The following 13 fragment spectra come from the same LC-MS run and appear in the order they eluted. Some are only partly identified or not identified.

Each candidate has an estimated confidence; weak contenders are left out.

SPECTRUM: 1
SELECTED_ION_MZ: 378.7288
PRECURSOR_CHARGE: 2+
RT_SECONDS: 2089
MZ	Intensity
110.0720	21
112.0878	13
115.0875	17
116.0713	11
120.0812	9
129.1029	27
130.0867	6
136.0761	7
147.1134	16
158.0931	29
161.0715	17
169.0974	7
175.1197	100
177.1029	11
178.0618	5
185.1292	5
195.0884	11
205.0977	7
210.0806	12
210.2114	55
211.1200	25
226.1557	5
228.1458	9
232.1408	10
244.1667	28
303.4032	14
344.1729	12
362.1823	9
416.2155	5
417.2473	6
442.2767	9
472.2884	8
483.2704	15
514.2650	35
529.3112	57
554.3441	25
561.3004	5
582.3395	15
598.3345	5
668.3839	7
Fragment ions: 112.09 [imm(R-NH3)]; 158.09 [y1-NH3]; 175.12 [y1]; 211.12 [b2-NH3]; 228.15 [b2]; 472.29 [y4]; 483.27 [b5]; 529.31 [y5]; 554.34 [a6]; 582.34 [b6]; 668.38 [y6-NH3]
Rank 1: ARGPTVR
Conf.: 0.70

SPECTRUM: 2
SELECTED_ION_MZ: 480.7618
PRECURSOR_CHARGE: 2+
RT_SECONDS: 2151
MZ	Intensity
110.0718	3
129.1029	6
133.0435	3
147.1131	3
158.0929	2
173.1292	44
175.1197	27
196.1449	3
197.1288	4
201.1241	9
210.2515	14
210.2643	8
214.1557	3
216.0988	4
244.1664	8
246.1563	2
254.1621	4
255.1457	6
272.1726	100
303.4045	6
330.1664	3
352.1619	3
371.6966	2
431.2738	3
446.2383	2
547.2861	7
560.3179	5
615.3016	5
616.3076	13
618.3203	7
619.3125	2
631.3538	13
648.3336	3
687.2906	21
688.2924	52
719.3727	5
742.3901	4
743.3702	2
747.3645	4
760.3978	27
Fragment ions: 158.09 [y1-NH3]; 173.13 [a2]; 175.12 [y1]; 201.12 [b2]; 330.17 [b3]; 371.70 [y6-H2O++]; 431.27 [y3]; 560.32 [y4]; 631.35 [y5]; 742.39 [y6-H2O]; 743.37 [y6-NH3]; 760.40 [y6]
Rank 1: SIEAEQKR
Conf.: 0.90

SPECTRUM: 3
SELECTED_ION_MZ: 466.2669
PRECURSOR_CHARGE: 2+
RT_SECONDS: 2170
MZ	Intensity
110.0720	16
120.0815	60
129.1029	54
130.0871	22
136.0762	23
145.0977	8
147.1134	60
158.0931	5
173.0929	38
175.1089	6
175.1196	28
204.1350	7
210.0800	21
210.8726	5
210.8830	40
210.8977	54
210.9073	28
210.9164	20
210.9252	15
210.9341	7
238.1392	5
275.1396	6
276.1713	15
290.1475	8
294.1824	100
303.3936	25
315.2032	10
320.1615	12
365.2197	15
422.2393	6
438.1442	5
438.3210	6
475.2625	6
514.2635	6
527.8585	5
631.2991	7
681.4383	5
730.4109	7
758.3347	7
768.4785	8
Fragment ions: none made
Rank 1: no peptide assigned

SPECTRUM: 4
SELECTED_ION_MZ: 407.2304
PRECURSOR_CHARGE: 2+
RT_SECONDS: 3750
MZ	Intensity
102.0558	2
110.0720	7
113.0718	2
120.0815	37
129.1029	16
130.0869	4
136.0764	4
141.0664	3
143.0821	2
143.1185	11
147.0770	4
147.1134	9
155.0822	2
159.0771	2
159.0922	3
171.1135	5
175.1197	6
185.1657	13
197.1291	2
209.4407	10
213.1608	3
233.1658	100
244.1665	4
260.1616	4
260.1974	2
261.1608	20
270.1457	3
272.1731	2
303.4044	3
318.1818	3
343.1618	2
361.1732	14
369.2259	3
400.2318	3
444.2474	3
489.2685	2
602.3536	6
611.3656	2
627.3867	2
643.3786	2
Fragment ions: 129.10 [y1-H2O]; 130.09 [y1-NH3]; 147.11 [y1]; 159.08 [a2]; 244.17 [y2]; 343.16 [b4]; 627.39 [y6]
Rank 1: ADGVNLPK
Conf.: 0.70

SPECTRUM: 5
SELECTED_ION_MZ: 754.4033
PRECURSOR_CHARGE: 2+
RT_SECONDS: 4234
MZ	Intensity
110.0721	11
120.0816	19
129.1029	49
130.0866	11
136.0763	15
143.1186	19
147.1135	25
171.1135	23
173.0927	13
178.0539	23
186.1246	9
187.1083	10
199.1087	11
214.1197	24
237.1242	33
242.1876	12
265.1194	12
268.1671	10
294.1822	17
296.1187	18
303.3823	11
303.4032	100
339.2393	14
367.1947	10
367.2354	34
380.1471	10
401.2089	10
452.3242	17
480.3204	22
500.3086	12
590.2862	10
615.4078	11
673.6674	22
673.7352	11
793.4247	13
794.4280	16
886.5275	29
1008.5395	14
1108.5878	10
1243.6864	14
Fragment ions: 120.08 [imm(F)]; 129.10 [y1-H2O]; 130.09 [y1-NH3]; 136.08 [imm(Y)]; 147.11 [y1]; 237.12 [a2]; 265.12 [b2]; 294.18 [y2]; 380.15 [b3]; 500.31 [y8++]; 886.53 [y7]; 1243.69 [y10]
Rank 1: TYDEIPRPNKFK
Conf.: 0.90

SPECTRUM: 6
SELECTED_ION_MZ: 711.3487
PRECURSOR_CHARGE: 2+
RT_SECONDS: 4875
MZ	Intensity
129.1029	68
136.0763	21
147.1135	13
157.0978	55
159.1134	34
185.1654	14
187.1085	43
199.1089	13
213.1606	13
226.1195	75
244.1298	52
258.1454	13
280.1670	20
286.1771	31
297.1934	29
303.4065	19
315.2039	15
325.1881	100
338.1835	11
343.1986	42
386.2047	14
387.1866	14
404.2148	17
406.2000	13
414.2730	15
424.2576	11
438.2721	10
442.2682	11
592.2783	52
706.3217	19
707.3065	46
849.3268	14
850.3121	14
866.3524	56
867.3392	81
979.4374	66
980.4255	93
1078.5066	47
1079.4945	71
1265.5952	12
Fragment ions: none made
Rank 1: no reliable match

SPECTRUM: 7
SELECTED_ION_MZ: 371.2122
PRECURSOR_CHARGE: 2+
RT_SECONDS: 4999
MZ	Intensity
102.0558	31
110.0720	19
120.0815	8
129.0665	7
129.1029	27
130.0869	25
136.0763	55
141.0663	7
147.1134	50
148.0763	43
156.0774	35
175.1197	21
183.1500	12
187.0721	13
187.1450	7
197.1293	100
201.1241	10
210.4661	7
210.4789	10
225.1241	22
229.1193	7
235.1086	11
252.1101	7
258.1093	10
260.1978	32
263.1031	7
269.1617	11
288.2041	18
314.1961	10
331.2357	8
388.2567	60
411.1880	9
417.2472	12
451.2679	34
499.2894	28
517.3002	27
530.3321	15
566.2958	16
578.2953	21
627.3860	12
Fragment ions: 102.06 [imm(E)]; 129.07 [internal GA]; 129.10 [y1-H2O]; 130.09 [y1-NH3]; 147.11 [y1]; 187.07 [internal EG]; 197.13 [a2]; 225.12 [b2]; 258.11 [internal EGA]; 260.20 [y2]; 331.24 [y3]; 388.26 [y4]; 411.19 [b4]; 499.29 [y5-H2O]; 517.30 [y5]
Rank 1: (-17.03)-QLEGALK
Conf.: 0.90

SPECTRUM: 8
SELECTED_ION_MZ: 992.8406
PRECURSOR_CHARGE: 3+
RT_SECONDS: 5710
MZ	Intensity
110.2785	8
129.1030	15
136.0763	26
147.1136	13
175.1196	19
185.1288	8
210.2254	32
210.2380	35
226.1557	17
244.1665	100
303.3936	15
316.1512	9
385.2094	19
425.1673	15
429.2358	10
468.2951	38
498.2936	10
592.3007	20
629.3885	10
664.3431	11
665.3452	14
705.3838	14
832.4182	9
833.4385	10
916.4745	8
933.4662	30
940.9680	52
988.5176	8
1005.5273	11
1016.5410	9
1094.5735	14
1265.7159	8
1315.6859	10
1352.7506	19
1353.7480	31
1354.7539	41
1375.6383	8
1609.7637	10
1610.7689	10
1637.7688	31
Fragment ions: none made
Rank 1: not identified

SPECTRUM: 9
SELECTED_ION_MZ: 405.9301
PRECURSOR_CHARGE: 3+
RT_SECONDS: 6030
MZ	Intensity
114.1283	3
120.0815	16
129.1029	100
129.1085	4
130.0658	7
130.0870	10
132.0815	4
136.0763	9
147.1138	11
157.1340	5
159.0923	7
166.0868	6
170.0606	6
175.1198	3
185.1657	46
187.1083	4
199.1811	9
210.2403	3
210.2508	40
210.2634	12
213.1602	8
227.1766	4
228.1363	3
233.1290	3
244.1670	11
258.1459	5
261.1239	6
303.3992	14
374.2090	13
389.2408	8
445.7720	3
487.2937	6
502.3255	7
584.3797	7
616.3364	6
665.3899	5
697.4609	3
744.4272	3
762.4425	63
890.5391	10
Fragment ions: 129.10 [y1-H2O]; 130.09 [y1-NH3]; 136.08 [imm(Y)]; 147.11 [y1]; 185.17 [a2]; 213.16 [b2]; 258.15 [y2-H2O]; 374.21 [internal PYL]; 389.24 [y3]; 445.77 [y7++]; 487.29 [internal PYLL]; 502.33 [y4]; 616.34 [internal PYLLE]; 665.39 [y5]; 744.43 [y6-H2O]; 762.44 [y6]; 890.54 [y7]
Rank 1: LVIKPYLLEK
Conf.: 0.99

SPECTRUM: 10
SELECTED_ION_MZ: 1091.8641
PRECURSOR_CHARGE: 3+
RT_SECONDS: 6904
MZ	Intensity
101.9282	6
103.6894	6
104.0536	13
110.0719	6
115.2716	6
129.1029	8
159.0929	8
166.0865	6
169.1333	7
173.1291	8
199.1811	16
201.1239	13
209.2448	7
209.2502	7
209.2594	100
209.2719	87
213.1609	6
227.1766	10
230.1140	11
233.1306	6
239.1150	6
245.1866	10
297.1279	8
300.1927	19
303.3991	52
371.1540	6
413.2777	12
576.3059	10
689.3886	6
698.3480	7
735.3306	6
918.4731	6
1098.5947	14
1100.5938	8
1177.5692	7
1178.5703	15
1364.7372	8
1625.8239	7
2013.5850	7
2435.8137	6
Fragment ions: none made
Rank 1: unknown

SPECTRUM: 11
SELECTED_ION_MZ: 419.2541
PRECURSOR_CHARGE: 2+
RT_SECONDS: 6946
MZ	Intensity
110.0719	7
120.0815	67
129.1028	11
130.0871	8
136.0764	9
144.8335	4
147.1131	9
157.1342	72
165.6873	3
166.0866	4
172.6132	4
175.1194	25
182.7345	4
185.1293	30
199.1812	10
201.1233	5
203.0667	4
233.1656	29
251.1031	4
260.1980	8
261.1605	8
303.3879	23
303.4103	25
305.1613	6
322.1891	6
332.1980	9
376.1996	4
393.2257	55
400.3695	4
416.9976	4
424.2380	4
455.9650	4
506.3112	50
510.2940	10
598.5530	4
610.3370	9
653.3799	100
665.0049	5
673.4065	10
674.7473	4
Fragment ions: 120.08 [imm(F)]; 157.13 [a2]; 175.12 [y1]; 185.13 [b2]; 233.17 [internal LF-CO]; 261.16 [internal LF]; 305.16 [y2-NH3]; 322.19 [y2]; 332.20 [b3]; 376.20 [y3-NH3]; 393.23 [y3]; 506.31 [y4]; 653.38 [y5]
Rank 1: ALFIAFR
Conf.: 0.90

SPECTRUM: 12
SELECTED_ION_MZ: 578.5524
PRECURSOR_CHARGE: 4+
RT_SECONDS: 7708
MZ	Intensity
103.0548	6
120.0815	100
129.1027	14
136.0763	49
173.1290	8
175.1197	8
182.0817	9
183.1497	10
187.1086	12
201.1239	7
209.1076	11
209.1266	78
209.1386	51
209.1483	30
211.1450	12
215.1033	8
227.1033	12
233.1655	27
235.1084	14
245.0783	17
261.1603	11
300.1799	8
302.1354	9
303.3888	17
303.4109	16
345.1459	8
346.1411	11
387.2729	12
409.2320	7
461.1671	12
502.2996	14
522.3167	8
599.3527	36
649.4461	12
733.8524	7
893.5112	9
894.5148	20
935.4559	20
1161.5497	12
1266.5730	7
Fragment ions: 120.08 [imm(F)]; 173.13 [a2]; 175.12 [y1]; 201.12 [b2]; 300.18 [y5++]; 387.27 [y3]; 502.30 [y4]; 599.35 [y5]; 733.85 [b13++]
Rank 1: VTVSKDESRDFMAVFPDLVR
Conf.: 0.90

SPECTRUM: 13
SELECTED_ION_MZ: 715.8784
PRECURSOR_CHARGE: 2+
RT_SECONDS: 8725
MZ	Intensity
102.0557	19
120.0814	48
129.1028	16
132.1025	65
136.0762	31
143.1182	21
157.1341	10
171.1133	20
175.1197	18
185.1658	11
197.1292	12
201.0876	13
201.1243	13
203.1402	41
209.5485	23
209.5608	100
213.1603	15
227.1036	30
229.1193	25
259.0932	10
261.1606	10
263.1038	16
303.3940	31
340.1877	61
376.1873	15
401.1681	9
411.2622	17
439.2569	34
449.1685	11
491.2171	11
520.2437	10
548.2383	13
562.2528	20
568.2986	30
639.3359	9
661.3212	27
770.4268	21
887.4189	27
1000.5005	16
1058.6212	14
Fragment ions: none made
Rank 1: no peptide assigned

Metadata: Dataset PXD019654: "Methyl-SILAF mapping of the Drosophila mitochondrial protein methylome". The sample analysed here came from Drosophila melanogaster. Protein cleavage by trypsin. The fragmentation method was HCD.